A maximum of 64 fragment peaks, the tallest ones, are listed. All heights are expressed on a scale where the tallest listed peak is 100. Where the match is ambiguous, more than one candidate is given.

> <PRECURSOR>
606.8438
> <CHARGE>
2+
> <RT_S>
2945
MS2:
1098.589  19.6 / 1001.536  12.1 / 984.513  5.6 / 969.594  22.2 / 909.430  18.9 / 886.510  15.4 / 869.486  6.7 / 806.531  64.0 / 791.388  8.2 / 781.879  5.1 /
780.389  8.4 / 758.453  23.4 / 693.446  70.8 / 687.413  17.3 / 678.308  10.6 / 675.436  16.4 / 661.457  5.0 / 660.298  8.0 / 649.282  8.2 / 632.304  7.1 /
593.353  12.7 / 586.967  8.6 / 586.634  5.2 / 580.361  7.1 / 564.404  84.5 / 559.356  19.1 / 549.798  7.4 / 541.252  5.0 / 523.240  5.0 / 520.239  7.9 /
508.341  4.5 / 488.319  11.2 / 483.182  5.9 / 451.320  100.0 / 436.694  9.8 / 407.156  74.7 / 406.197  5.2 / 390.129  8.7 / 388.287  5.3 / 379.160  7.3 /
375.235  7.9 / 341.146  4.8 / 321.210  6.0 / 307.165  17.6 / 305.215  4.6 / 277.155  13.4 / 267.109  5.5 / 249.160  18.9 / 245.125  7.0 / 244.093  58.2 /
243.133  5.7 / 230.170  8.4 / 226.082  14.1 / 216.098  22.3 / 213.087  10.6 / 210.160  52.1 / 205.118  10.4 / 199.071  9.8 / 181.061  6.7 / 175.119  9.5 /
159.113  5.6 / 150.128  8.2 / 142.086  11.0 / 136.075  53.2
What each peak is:
y1: 451.320
y2: 564.404
y3: 693.446
y4: 806.531
y5: 969.594
b2: 244.093
b3: 407.156
b4: 520.239
b5: 649.282
y3-H2O: 675.436
b2-H2O: 226.082
b3-NH3: 390.129
a2: 216.098
a3: 379.160
internal LE: 243.133
internal YL-CO: 249.160
internal YL: 277.155
internal EYL: 406.197
imm Y: 136.075
tag ion: 305.215
Best candidate: NEYLELK(+304.21), probability 0.98
PTMs: a TMTpro tag on K7 | Elemental formula: C49[13C]7H90N10[15N]2O17 | Intensity explained: 59% | Bond coverage: 5 of 6 | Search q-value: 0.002 | Taxon: Mus musculus | Neutral mass: 1211.673 Da

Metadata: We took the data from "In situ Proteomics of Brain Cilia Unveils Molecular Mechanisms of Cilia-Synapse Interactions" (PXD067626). Species of origin: Mus musculus. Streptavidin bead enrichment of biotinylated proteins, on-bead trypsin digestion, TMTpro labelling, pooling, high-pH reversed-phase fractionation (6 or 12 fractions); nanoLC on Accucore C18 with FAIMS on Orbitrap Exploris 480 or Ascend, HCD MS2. Peptides were produced with trypsin as the protease. Acquired with HCD fragmentation.